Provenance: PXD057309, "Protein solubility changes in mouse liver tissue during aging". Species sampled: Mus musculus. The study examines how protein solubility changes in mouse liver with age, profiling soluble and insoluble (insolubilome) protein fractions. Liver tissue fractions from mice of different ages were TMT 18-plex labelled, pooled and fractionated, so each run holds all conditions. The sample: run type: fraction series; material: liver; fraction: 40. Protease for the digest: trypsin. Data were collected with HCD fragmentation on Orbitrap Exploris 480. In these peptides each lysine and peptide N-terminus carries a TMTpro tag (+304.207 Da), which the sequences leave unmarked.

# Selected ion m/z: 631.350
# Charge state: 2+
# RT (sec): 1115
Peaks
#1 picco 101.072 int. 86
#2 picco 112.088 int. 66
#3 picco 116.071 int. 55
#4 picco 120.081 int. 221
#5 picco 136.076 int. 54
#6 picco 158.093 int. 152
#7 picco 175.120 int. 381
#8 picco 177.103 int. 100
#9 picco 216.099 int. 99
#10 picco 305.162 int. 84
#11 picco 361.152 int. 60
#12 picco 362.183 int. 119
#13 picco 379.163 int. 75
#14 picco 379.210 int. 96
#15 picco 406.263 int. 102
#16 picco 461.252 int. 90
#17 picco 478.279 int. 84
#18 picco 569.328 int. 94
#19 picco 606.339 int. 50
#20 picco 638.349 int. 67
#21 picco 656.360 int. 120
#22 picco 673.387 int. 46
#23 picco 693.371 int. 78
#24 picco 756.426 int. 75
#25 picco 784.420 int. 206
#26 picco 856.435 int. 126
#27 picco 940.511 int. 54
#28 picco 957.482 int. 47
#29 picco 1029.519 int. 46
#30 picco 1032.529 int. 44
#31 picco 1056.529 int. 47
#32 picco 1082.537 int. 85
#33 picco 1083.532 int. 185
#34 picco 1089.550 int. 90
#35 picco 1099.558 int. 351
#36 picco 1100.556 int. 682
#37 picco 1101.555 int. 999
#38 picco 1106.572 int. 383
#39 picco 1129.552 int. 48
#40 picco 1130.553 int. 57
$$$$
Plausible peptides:
  TYSQVGFR | 0.99
Elemental formula: C51[13C]7H89N13[15N]2O16
Theoretical neutral mass: 1260.6787 Da
Cleavages seen: 7 of 7
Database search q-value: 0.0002
Source protein: Mitochondrial ornithine transporter 1 (Slc25a15, Q9WVD5)
Protein's organism: Mus musculus
Neutral mass: 1260.685 Da
Assigned peaks:
| m/z | ion |
|---|---|
| 175.120 | y1 |
| 379.210 | y3 |
| 478.279 | y4 |
| 606.339 | y5 |
| 693.371 | y6 |
| 856.435 | y7 |
| 406.263 | b1 |
| 569.328 | b2 |
| 656.360 | b3 |
| 784.420 | b4 |
| 940.511 | b6 |
| 158.093 | y1-NH3 |
| 305.162 | y2-NH3 |
| 362.183 | y3-NH3 |
| 461.252 | y4-NH3 |
| 638.349 | b3-H2O |
| 756.426 | a4 |
| 361.152 | YSQ-H2O internal |
| 379.163 | YSQ internal |
| 101.072 | imm. Q |
| 112.088 | imm. R-NH3 |
| 120.081 | imm. F |
| 136.076 | imm. Y |